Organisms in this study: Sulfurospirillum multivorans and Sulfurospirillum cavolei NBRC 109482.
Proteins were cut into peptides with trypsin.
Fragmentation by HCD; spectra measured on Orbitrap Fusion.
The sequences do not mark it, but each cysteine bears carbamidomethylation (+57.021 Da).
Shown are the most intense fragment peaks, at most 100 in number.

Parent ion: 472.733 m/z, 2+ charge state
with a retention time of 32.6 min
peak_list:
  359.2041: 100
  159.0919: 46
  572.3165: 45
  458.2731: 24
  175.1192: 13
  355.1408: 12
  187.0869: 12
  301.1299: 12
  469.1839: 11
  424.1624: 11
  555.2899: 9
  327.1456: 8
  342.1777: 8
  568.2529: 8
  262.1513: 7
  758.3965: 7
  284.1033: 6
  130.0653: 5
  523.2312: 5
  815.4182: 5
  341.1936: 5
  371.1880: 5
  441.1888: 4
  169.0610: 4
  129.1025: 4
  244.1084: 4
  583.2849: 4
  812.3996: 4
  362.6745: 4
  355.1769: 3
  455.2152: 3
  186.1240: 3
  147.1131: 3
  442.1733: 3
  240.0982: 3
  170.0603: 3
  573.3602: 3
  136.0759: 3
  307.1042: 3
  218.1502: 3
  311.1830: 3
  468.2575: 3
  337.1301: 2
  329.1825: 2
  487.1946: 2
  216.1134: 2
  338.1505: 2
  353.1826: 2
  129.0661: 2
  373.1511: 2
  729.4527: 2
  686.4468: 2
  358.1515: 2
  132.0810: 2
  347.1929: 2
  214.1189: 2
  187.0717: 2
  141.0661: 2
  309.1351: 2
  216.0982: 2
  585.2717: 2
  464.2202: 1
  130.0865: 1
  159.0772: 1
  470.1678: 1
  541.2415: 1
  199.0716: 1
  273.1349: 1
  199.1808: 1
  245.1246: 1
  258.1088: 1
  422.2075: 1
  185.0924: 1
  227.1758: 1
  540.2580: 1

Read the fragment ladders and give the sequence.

The precursor ion (m/z 472.733, charge 2+) has a neutral mass of 943.451 Da.

The y-ion series, read from the C-terminus, with a start of 19.018 (water plus a proton):
y1 175.1192: +156.1014 = R
y2 262.1513: +87.0321 = S
y3 359.2041: +97.0528 = P
y4 458.2731: +99.0690 = V
y5 572.3165: +114.0434 = N
y6 758.3965: +186.0800 = W
y7 815.4182: +57.0217 = G
MH+ - last y ion: 129.04 = E

b-ion series, N-terminus onward, starting at 1.007 (a proton):
b 187.0717: +186.0644 = possibly W, or A + D, or E + G
b 373.1511: +186.0794 = W
b 487.1946: +114.0435 = N

For the matched peptide, EGWNVPSR, the calculated mass is 943.451 Da.

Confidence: high
Ions assigned: 159.0772 [a2], 159.0919 [imm(W)], 169.0610 [b2-H2O], 175.1192 [y1], 185.0924 [PS internal], 186.1240 [NV-CO internal], 187.0717 [b2], 214.1189 [NV internal], 216.1134 [GW-CO internal], 244.1084 [GW internal], 245.1246 [y2-NH3], 262.1513 [y2], 273.1349 [WN-CO internal], 301.1299 [WN internal], 341.1936 [y3-H2O], 342.1777 [y3-NH3], 355.1408 [b3-H2O], 358.1515 [GWN internal], 359.2041 [y3], 371.1880 [y6-NH3²⁺], 373.1511 [b3], 458.2731 [y4], 464.2202 [precursor-NH3²⁺], 469.1839 [b4-H2O], 470.1678 [b4-NH3], 487.1946 [b4], 555.2899 [y5-NH3], 568.2529 [b5-H2O], 572.3165 [y5], 758.3965 [y6], 815.4182 [y7]